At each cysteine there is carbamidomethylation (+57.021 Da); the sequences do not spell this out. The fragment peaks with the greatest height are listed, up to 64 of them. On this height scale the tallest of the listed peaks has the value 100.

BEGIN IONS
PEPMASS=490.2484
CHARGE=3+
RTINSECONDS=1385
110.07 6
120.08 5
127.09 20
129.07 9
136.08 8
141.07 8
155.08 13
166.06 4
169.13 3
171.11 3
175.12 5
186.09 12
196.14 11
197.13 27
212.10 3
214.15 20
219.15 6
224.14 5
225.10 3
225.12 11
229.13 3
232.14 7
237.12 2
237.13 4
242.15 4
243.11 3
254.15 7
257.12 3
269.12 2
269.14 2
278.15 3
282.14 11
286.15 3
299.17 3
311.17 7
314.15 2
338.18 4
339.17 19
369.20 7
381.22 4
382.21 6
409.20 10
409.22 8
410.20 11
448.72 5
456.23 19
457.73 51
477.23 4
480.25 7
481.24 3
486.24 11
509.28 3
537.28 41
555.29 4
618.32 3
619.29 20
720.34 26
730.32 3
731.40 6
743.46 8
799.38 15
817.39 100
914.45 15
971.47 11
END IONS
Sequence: unassigned
Observed mass: 1467.723 Da

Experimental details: This one is from Sparus aurata. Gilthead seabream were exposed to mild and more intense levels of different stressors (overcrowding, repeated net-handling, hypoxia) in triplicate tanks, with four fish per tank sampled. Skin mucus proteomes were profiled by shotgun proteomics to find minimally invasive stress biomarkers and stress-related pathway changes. Sample details: material: skin mucus; treatment: hypoxia. The protein sample was treated with trypsin for digestion. Spectra from Q Exactive.